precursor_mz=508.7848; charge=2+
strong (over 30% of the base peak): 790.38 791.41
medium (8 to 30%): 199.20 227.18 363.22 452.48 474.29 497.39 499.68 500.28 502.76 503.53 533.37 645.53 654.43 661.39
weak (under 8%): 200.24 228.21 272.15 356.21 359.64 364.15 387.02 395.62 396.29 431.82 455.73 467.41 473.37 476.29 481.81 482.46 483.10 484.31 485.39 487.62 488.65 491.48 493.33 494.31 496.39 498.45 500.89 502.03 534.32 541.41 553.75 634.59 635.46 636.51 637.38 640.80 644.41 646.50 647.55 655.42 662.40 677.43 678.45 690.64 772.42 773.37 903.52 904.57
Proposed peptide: LLEQGISEK
Confidence: 0.99
Formula: C44H77N11O16; Calculated monoisotopic mass: 1015.5550 Da; Precursor mass error: +0.1 ppm; Share of listed intensity explained: 64%; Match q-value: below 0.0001; Precursor neutral mass: 1015.555 Da; Order taken from the database: S7-K9
Identified fragments: 199.20 a2, 227.18 b2, 356.21 b3, 363.22 y3, 364.15 y3 M+1, 452.48 y8++, 476.29 y4, 484.31 b4, 499.68 p-H2O++, 533.37 y5, 534.32 y5 M+1, 541.41 b5, 637.38 b6-NH3, 644.41 y6-NH3, 654.43 b6, 655.42 b6 M+1, 661.39 y6, 662.40 y6 M+1, 772.42 y7-H2O, 790.38 y7, 791.41 y7 M+1, 903.52 y8, 904.57 y8 M+1

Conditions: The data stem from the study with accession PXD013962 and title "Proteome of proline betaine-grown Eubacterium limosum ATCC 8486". The origin of the sample is Eubacterium limosum. Conditions of this sample: strain: ATCC 8486; material: cells; medium: defined medium with 50 mM proline betaine; treatment: growth substrate proline betaine. The proteins were cleaved with trypsin. Source instrument: Orbitrap Fusion. The fragment scans are low resolution (about ±0.5 m/z).